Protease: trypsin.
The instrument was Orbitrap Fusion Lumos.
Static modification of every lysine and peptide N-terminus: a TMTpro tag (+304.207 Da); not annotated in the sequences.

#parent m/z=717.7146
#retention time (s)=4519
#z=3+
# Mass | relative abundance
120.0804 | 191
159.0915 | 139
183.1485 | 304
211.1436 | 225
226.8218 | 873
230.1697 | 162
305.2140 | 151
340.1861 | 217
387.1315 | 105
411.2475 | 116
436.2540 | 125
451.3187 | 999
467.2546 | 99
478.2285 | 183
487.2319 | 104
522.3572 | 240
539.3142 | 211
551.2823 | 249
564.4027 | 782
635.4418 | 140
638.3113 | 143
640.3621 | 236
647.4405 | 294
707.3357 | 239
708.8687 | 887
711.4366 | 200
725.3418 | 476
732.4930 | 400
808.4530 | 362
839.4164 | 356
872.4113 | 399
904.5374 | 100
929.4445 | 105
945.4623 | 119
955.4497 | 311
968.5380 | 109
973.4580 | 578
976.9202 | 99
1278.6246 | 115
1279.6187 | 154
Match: MDSSFTPIEQM(+15.99)LK
Confidence: 99%
PTMs: oxidation on M11 | Formula: C82[13C]14H157N17[15N]4O29S2 | Theoretical neutral mass: 2150.1249 Da | Error: -1.3 ppm | Cleavages seen: 10 of 12 | Residues whose order the peaks leave open: P7-I8, E9-Q10
Fragment matches:
y1	451.32
y2	564.40
y3	711.44
y5	968.54
y8++	640.36
b1	436.25
b2	551.28
b3	638.31
b4	725.34
b5	872.41
b6	973.46
y3-CH4SO	647.44
y5-CH4SO	904.54
b4-H2O	707.34
b6-H2O	955.45
a6	945.46
int(PI-CO)	183.15
int(PI)	211.14
int(PIE)	340.19
imm(F)	120.08
tag ion	305.21